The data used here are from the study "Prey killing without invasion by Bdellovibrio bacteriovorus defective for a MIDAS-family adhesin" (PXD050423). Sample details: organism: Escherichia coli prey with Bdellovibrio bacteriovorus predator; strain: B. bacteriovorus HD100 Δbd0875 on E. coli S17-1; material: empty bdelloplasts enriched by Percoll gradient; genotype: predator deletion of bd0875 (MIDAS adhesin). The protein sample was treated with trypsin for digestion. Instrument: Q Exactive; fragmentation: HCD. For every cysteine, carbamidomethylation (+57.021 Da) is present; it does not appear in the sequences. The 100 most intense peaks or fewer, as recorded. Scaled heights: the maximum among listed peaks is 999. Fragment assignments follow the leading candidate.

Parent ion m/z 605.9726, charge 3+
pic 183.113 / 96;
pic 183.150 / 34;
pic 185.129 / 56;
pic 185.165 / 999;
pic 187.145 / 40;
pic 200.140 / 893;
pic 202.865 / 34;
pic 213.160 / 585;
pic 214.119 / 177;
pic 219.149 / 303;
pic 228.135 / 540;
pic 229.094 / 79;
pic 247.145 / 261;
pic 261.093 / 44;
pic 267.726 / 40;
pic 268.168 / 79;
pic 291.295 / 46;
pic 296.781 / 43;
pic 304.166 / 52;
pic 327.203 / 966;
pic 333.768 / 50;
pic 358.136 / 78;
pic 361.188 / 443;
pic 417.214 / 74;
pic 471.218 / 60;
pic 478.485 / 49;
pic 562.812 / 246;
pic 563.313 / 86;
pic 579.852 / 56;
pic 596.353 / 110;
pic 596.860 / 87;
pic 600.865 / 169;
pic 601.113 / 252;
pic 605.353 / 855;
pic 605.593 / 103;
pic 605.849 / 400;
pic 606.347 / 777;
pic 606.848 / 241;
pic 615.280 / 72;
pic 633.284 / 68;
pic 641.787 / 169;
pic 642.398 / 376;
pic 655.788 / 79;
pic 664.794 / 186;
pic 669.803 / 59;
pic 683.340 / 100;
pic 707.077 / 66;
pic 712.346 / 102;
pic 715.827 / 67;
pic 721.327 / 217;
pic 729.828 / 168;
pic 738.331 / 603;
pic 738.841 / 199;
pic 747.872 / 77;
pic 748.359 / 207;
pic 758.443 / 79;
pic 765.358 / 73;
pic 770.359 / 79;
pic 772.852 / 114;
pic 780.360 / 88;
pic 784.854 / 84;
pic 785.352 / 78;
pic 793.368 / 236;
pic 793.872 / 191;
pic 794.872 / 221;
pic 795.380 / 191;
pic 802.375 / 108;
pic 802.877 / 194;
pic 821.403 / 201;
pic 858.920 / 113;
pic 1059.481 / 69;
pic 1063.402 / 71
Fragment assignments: -
Proposed peptide: no confident match